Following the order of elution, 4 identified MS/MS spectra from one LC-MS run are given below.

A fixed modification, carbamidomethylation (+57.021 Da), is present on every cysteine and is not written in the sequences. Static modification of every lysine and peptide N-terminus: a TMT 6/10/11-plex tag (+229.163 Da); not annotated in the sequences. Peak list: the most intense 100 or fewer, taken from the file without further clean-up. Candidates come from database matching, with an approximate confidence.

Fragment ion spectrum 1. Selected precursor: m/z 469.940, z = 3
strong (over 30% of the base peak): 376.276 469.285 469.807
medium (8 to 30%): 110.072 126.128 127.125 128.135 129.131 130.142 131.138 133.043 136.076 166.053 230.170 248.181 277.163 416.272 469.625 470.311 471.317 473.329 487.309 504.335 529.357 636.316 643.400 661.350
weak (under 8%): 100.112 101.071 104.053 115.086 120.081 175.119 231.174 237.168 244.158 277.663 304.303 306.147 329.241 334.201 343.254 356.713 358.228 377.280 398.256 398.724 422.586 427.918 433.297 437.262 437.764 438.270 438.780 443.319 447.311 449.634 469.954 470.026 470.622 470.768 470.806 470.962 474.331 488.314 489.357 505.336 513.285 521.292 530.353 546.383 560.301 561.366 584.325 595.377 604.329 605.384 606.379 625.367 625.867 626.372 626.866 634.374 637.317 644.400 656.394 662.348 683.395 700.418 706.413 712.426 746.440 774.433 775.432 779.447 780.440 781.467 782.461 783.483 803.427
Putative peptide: VSLNCTQK, confident, 99%
Cleavages seen: 7 of 7 | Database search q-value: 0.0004
Peaks accounted for: 376.276 = y1 | 504.335 = y2 | 605.384 = y3 | 329.241 = b1 | 416.272 = b2 | 529.357 = b3 | 643.400 = b4 | 803.427 = b5 | 487.309 = y2-NH3 | 244.158 = y2-NH3++ | 626.372 = b4-NH3 | 775.432 = a5 | 101.071 = Imm-Q | 133.043 = Imm-C(cam) | 230.170 = cleaved tag | 126.128 = reporter | 127.125 = reporter | 128.135 = reporter | 129.131 = reporter | 130.142 = reporter | 131.138 = reporter | 231.174 = cleaved tag isotope | 377.280 = y1 isotope | 488.314 = y2-NH3 isotope | 505.336 = y2 isotope | 644.400 = b4 isotope

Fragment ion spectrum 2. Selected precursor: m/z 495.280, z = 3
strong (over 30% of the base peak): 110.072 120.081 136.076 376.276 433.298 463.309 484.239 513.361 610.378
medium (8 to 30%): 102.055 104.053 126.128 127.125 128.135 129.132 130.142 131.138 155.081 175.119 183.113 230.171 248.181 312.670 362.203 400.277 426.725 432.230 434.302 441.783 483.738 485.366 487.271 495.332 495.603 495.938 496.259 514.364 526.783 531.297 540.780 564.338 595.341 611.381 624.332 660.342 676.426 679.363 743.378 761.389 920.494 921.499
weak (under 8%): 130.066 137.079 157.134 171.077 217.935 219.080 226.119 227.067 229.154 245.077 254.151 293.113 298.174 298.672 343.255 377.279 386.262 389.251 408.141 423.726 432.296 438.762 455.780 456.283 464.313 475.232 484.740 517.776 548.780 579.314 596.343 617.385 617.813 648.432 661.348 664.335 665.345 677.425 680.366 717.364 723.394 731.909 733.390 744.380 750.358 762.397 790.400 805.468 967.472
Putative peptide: LGIYEDMGK, confident, 99%
Cleavages seen: 8 of 8 | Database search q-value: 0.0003
Peaks accounted for: 376.276 = y1 | 433.298 = y2 | 564.338 = y3 | 679.363 = y4 | 343.255 = b1 | 400.277 = b2 | 513.361 = b3 | 676.426 = b4 | 805.468 = b5 | 920.494 = b6 | 790.400 = y5-H2O | 485.366 = a3 | 648.432 = a4 | 408.141 = YED internal | 102.055 = Imm-E | 104.053 = Imm-M | 136.076 = Imm-Y | 230.171 = cleaved tag | 126.128 = reporter | 127.125 = reporter | 128.135 = reporter | 129.132 = reporter | 130.142 = reporter | 131.138 = reporter | 137.079 = Imm-Y isotope | 377.279 = y1 isotope | 434.302 = y2 isotope | 514.364 = b3 isotope | 677.425 = b4 isotope | 680.366 = y4 isotope | 921.499 = b6 isotope

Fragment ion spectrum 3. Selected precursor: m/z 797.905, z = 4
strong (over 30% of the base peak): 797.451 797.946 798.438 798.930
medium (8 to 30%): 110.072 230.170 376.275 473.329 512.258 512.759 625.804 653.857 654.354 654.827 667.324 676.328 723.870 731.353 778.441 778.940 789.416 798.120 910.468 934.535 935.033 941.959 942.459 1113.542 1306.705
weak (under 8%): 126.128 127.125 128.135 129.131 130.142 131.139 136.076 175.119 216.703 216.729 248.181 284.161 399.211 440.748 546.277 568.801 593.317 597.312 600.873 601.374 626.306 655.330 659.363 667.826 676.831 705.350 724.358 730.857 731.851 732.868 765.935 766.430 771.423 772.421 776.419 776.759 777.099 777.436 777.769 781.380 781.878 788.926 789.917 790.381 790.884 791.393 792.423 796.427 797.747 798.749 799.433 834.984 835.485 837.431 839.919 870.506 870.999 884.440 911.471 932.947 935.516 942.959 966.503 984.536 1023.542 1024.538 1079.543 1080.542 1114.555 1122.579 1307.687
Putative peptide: IAQNDHDLGDTSTVADPSVINHLFSHR, confident, 99%
Cleavages seen: 14 of 26 | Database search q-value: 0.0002
Peaks accounted for: 175.119 = y1 | 399.211 = y3 | 546.277 = y4 | 659.363 = y5 | 910.468 = y7 | 1023.542 = y8 | 1306.705 = y11 | 653.857 = y11++ | 771.423 = b5 | 512.258 = b7++ | 568.801 = b8++ | 597.312 = b9++ | 654.827 = b10++ | 705.350 = b11++ | 884.440 = b15++ | 941.959 = b16++ | 790.381 = b13-H2O++ | 839.919 = b14-H2O++ | 932.947 = b16-H2O++ | 284.161 = PSV internal | 110.072 = Imm-H | 230.170 = cleaved tag | 126.128 = reporter | 127.125 = reporter | 128.135 = reporter | 129.131 = reporter | 130.142 = reporter | 131.139 = reporter | 512.759 = b7++ isotope | 654.354 = y11++ isotope | 655.330 = b10++ isotope | 772.421 = b5 isotope | 790.884 = b13-H2O++ isotope | 791.393 = b13-H2O++ 2nd isotope | 911.471 = y7 isotope | 942.459 = b16++ isotope | 942.959 = b16++ 2nd isotope | 1024.538 = y8 isotope

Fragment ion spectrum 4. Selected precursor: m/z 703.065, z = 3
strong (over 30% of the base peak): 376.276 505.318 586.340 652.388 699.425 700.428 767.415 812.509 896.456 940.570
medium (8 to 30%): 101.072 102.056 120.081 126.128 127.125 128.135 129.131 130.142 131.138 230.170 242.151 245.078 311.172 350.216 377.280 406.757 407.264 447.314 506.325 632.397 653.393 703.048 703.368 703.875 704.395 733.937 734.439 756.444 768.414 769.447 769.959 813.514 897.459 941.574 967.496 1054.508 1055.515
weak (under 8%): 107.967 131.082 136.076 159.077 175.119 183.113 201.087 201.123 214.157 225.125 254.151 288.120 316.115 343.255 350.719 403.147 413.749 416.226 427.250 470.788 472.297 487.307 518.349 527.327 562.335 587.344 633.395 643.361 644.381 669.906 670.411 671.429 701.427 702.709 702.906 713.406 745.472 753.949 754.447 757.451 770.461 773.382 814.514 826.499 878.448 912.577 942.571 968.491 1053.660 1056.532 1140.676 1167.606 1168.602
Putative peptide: LENLLQLSAEDFEK, confident, 99%
Cleavages seen: 13 of 13 | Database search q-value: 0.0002
Peaks accounted for: 376.276 = y1 | 505.318 = y2 | 652.388 = y3 | 767.415 = y4 | 896.456 = y5 | 967.496 = y6 | 1167.606 = y8 | 343.255 = b1 | 472.297 = b2 | 586.340 = b3 | 699.425 = b4 | 812.509 = b5 | 940.570 = b6 | 1053.660 = b7 | 1140.676 = b8 | 487.307 = y2-H2O | 878.448 = y5-H2O | 671.429 = a4 | 912.577 = a6 | 131.082 = SA-CO internal | 159.077 = SA internal | 183.113 = LS-H2O internal | 201.087 = AE internal | 201.123 = LS internal | 214.157 = LQ-CO internal | 242.151 = LQ internal | 245.078 = ED internal | 288.120 = SAE internal | 316.115 = AED internal | 403.147 = SAED internal | 101.072 = Imm-Q | 102.056 = Imm-E | 120.081 = Imm-F | 230.170 = cleaved tag | 126.128 = reporter | 127.125 = reporter | 128.135 = reporter | 129.131 = reporter | 130.142 = reporter | 131.138 = reporter | 377.280 = y1 isotope | 506.325 = y2 isotope | 587.344 = b3 isotope | 653.393 = y3 isotope | 700.428 = b4 isotope | 701.427 = b4 2nd isotope | 768.414 = y4 isotope | 813.514 = b5 isotope | 814.514 = b5 2nd isotope | 897.459 = y5 isotope | 941.574 = b6 isotope | 942.571 = b6 2nd isotope | 968.491 = y6 isotope | 1168.602 = y8 isotope

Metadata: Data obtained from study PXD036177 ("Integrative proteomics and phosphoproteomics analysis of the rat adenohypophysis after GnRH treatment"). Sample organism: Rattus norvegicus. Experimental condition: material: adenohypophysis; multiplexed conditions: negative control and GnRH (gonadorelin) treated. Proteins were digested with trypsin. Peptides were fragmented with HCD and the spectra were recorded on Q Exactive HF.